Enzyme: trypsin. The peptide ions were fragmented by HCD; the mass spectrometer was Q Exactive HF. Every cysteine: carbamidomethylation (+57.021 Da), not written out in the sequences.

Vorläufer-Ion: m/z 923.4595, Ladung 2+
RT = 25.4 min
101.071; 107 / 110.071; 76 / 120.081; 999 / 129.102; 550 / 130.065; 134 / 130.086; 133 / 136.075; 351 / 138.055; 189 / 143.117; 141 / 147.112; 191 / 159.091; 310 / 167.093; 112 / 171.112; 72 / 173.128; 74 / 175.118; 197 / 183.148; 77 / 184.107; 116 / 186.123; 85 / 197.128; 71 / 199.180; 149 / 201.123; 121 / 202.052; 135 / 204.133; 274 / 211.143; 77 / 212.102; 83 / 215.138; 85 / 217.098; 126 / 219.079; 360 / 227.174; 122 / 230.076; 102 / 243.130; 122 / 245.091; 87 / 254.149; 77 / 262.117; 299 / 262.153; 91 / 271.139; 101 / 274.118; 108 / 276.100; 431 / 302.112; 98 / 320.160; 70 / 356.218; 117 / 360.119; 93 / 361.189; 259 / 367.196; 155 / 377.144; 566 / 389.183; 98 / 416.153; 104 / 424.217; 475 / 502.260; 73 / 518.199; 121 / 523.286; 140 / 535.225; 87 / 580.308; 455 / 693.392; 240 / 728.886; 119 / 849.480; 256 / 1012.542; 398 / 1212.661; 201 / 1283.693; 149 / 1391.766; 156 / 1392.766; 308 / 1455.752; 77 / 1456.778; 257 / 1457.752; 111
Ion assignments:
imm F: 120.08
y1-H2O: 129.10
y1-NH3: 130.09
imm Y: 136.08
internal IG-CO: 143.12
y1: 147.11
imm W: 159.09
internal IG: 171.11
internal SI-CO: 173.13
y2-H2O: 186.12
internal SI: 201.12
y2: 204.13
internal ND: 230.08
b2-NH3: 245.09
b2: 262.12
internal DW-CO: 274.12
internal DW: 302.11
internal YGV: 320.16
b3-NH3: 360.12
y3: 367.20
b3: 377.14
internal NDW: 416.15
y4: 424.22
y5: 523.29
y6: 580.31
y7: 693.39
y9: 849.48
y10: 1012.54
y12: 1212.66
y13: 1283.69
First choice: FNDWASIYGVIGVGYGK 0.99
Calculated monoisotopic mass: 1844.9097 Da; Precursor error: -2.9 ppm; Matched intensity: 60%; Cleavages seen: 13 of 16; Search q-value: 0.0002; Measured neutral mass: 1844.904 Da; Residues whose order the peaks leave open: F1-N2, S6-I7, G9-V10